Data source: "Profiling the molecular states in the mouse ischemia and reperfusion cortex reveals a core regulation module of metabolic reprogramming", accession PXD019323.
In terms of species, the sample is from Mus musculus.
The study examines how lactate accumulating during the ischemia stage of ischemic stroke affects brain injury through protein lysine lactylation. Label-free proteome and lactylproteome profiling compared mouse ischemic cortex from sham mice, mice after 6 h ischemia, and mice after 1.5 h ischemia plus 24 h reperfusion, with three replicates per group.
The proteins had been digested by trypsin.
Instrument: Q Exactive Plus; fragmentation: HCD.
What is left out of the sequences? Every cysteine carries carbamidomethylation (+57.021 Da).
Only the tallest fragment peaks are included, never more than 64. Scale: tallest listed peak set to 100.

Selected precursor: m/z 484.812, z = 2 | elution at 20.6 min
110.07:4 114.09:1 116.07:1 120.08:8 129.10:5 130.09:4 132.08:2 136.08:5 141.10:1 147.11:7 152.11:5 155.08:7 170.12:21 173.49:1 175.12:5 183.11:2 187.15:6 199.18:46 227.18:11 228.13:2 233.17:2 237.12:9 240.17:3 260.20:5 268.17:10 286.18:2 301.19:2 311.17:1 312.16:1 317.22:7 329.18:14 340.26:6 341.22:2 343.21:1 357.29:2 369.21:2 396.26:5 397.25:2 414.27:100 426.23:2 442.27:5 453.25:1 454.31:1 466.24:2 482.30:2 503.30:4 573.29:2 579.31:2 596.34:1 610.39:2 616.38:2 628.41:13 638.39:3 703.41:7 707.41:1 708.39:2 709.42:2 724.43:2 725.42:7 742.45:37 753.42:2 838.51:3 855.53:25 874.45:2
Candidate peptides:
#1 ILNK[hydroxyisobutyryl]PGLK (likely)
#2 LLNK[hydroxyisobutyryl]PGLK (long shot)
Fragment ions for the leading candidate:
110.07 4 ?
114.09 1 ?
116.07 1 ?
120.08 8 ?
129.10 5 y1-H2O
130.09 4 y1-NH3
132.08 2 ?
136.08 5 ?
141.10 1 ?
147.11 7 y1
152.11 5 ?
155.08 7 internal-PG
170.12 21 ?
173.49 1 ?
175.12 5 ?
183.11 2 ?
187.15 6 ?
199.18 46 a2
227.18 11 b2
228.13 2 internal-LN
233.17 2 ?
237.12 9 ?
240.17 3 ?
260.20 5 y2
268.17 10 internal-PGL
286.18 2 ?
301.19 2 internal-NK[hydroxyisobutyryl]-CO
311.17 1 ?
312.16 1 ?
317.22 7 y3
329.18 14 internal-NK[hydroxyisobutyryl]
340.26 6 ?
341.22 2 b3
343.21 1 ?
357.29 2 ?
369.21 2 internal-K[hydroxyisobutyryl]PG
396.26 5 y4-H2O
397.25 2 ?
414.27 100 y4
426.23 2 ?
442.27 5 internal-LNK[hydroxyisobutyryl]
453.25 1 ?
454.31 1 ?
466.24 2 ?
482.30 2 internal-K[hydroxyisobutyryl]PGL
503.30 4 ?
573.29 2 ?
579.31 2 ?
596.34 1 ?
610.39 2 ?
616.38 2 ?
628.41 13 y5
638.39 3 ?
703.41 7 ?
707.41 1 ?
708.39 2 ?
709.42 2 b6
724.43 2 ?
725.42 7 y6-NH3
742.45 37 y6
753.42 2 ?
838.51 3 y7-NH3
855.53 25 y7
874.45 2 ?